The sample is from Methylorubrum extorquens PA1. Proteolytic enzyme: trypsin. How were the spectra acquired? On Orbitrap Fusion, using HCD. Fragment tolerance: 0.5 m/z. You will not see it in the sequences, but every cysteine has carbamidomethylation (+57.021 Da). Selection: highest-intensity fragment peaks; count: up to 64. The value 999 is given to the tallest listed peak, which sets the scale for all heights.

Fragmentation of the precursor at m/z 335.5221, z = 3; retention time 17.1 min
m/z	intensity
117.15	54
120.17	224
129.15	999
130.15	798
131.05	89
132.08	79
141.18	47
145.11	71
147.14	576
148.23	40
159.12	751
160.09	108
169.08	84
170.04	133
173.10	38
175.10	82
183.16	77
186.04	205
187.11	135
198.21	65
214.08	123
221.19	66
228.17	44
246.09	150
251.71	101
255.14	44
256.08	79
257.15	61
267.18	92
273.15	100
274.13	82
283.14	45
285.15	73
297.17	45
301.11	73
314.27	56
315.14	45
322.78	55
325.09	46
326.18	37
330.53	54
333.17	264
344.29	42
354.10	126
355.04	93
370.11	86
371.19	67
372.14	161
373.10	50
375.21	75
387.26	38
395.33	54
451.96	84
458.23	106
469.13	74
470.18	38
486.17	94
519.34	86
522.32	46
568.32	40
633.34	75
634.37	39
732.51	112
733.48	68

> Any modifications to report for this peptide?
Negative.

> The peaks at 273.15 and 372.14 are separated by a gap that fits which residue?
Here the gap is 98.99, a match for valine (V) with its residue mass of 99.07.

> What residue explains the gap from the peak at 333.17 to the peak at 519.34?
With a residue mass of 186.08, tryptophan (W) matches the gap of 186.17.

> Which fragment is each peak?
- y1-H2O+, 129.15
- immonium W, 159.12
- y1+, 147.14
- y3+, 333.17
- b4+, 372.14
- y2+, 246.09
- y6+, 732.51
- b3+, 273.15
- b5+, 486.17
- y4+, 519.34
- b3-NH3+, 256.08
- y5+, 633.34
- b2+, 145.11
- y6+ M+1, 733.48
- b4+ M+1, 373.10
- b3-H2O+, 255.14
- y2-H2O+, 228.17
- y5+ M+1, 634.37

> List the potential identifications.
SGKVNWSVK
Est. probability: 99%

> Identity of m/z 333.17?
The signal at m/z 333.17 corresponds to y3+, namely the last 3 residues (SVK), charge 1+.